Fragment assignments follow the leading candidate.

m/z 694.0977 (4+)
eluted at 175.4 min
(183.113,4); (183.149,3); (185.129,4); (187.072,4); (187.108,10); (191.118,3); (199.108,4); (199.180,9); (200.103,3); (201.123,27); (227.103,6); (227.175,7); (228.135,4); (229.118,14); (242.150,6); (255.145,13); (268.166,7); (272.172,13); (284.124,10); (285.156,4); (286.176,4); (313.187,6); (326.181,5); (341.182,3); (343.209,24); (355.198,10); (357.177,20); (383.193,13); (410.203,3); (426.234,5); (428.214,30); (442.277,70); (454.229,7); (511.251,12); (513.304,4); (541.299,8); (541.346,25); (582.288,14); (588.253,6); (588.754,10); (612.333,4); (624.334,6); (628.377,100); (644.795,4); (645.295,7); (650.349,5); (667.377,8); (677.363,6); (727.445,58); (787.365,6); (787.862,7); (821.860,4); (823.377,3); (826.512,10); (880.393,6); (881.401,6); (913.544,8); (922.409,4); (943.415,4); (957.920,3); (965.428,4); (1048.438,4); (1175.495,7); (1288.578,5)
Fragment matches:
* 272.172 = y2
* 343.209 = y3
* 442.277 = y4
* 541.346 = y5
* 628.377 = y6
* 727.445 = y7
* 826.512 = y8
* 913.544 = y9
* 229.118 = b2
* 357.177 = b3
* 428.214 = b4
* 541.299 = b5
* 612.333 = b6
* 1175.495 = b11
* 1288.578 = b12
* 255.145 = y2-17
* 326.181 = y3-17
* 410.203 = b4-18
* 201.123 = a2
* 513.304 = a5
* 185.129 = internal-AI
* 187.072 = internal-DA
* 187.108 = internal-SV
* 199.180 = internal-IL-28
* 200.103 = internal-QA
* 227.175 = internal-IL
* 228.135 = internal-VQ
* 242.150 = internal-LQ
* 268.166 = internal-VAP
* 285.156 = internal-GVQ
* 286.176 = internal-SVV
* 313.187 = internal-LQA
Proposed peptide: DLQAIAPEGVQILGDADTSVVSVVAPR plus an iron(III) ion in place of three protons (+52.911 Da), site not determined
Confidence: strong
Species: Chlorobaculum tepidum
Observed mass: 2772.362 Da

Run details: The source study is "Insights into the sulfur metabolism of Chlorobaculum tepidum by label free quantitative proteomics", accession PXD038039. The sample was prepared from Chlorobaculum tepidum TLS. The sample: material: whole cell lysate; time: 20 hours post incubation. Peptides were generated by digestion with trypsin. Precursors were fragmented using HCD.